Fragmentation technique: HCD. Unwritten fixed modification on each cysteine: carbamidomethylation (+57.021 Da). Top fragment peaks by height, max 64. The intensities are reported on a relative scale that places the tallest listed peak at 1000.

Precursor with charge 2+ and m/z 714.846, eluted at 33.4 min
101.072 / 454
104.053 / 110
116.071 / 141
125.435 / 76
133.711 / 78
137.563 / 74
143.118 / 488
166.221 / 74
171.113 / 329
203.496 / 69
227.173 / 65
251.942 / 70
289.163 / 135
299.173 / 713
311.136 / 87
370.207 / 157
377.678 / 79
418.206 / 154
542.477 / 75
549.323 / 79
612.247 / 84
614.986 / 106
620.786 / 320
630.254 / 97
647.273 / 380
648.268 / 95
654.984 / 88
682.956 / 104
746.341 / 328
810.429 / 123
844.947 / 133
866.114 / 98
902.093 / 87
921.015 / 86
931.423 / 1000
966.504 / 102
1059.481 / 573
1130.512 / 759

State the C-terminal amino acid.
The residue is arginine (R).

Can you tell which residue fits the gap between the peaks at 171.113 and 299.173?
Between the peaks lies a gap of 128.060, matching glutamine (Q), for which the residue mass is 128.059.

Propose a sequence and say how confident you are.
AVQAQGQVNDENR
Assignment confidence: 0.99
Next best: -

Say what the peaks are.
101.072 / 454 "imm. Q"
104.053 / 110 "?"
116.071 / 141 "?"
125.435 / 76 "?"
133.711 / 78 "?"
137.563 / 74 "?"
143.118 / 488 "a2"
166.221 / 74 "?"
171.113 / 329 "b2"
203.496 / 69 "?"
227.173 / 65 "?"
251.942 / 70 "?"
289.163 / 135 "y2"
299.173 / 713 "b3"
311.136 / 87 "?"
370.207 / 157 "b4"
377.678 / 79 "?"
418.206 / 154 "y3"
542.477 / 75 "?"
549.323 / 79 "?"
612.247 / 84 "?"
614.986 / 106 "?"
620.786 / 320 "y11-H2O^2+"
630.254 / 97 "y5-NH3"
647.273 / 380 "y5"
648.268 / 95 "?"
654.984 / 88 "?"
682.956 / 104 "?"
746.341 / 328 "y6"
810.429 / 123 "?"
844.947 / 133 "?"
866.114 / 98 "?"
902.093 / 87 "?"
921.015 / 86 "?"
931.423 / 1000 "y8"
966.504 / 102 "?"
1059.481 / 573 "y9"
1130.512 / 759 "y10"